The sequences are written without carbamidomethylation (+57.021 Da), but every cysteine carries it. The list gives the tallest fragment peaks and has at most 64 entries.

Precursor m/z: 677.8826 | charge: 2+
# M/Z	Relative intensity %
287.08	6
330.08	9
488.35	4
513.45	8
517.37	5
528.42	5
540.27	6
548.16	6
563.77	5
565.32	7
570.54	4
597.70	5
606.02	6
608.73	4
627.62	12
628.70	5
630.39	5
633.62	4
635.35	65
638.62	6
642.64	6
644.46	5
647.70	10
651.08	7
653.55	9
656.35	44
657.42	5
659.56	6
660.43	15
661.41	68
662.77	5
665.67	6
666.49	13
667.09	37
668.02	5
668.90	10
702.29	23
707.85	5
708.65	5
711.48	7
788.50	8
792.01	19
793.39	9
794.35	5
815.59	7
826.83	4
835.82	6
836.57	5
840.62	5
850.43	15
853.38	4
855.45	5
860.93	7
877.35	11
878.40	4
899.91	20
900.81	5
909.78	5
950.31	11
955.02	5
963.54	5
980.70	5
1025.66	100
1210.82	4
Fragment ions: 330.08: b3 | 488.35: y4 | 513.45: y9^2+ | 540.27: b5 | 606.02: y11^2+ | 635.35: b6-18 | 653.55: b6 | 668.90: p-18^2+ | 702.29: y6 | 815.59: y7 | 850.43: b8-17 | 963.54: b9-17 | 980.70: b9 | 1025.66: y9 | 1210.82: y11
Best candidate: [+43.0058]-TGQPLIDVILDK
Reliability: 70%
Other candidates: none of these [30%]
Neutral mass: 1353.751 Da

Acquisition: Sampled organism(s): Bacillus subtilis subsp. subtilis str. 168. Experimental condition: strain: 168 trp+; material: cells; extract: Lys-C digest; method: LTQ Orbitrap Elite, CID. The experiment used CID for fragmentation. Low-resolution MS/MS; allow 0.5 m/z on fragment masses.